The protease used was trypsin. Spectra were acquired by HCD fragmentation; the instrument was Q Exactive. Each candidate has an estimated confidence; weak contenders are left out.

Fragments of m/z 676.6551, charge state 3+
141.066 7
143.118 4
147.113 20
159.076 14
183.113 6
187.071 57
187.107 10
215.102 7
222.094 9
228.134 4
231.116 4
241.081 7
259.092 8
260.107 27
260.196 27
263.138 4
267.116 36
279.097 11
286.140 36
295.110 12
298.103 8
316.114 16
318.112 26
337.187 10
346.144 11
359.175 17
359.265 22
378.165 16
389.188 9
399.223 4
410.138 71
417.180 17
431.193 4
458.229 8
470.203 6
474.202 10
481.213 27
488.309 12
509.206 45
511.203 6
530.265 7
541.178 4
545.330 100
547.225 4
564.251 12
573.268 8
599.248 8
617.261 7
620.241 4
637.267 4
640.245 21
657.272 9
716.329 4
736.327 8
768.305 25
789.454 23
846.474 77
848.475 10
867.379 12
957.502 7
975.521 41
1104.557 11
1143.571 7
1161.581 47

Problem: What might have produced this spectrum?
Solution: MYDVMQVGEEGLMGEVIK
Conf.: secure

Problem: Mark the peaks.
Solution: 147.11: y1 | 260.20: y2 | 359.27: y3 | 488.31: y4 | 545.33: y5 | 789.45: y7 | 846.47: y8 | 975.52: y9 | 1104.56: y10 | 1161.58: y11 | 295.11: b2 | 410.14: b3 | 509.21: b4 | 640.25: b5 | 768.31: b6 | 867.38: b7 | 957.50: y9-H2O | 1143.57: y11-H2O | 267.12: a2 | 481.21: a4 | 159.08: int GE-CO | 187.07: int GE | 187.11: int DV-CO | 215.10: int DV | 228.13: int QV | 231.12: int VM | 241.08: int EE-H2O | 259.09: int EE | 260.11: int MQ | 279.10: int YD | 286.14: int VGE | 298.10: int GEE-H2O | 316.11: int GEE | 318.11: int MGE | 346.14: int DVM | 359.18: int VMQ | 378.17: int YDV | 399.22: int GEVI | 417.18: int MGEV | 431.19: int EGLM | 474.20: int DVMQ

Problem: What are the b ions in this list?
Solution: b2, b3, b4, b5, b6 and b7.

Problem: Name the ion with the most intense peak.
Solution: At m/z 545.330: y5, corresponding to the last 5 residues (GEVIK), charge 1+.

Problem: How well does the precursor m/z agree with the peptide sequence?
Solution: Calculated m/z: 676.6544; error: +1.0 ppm.

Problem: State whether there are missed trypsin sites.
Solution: Zero missed sites.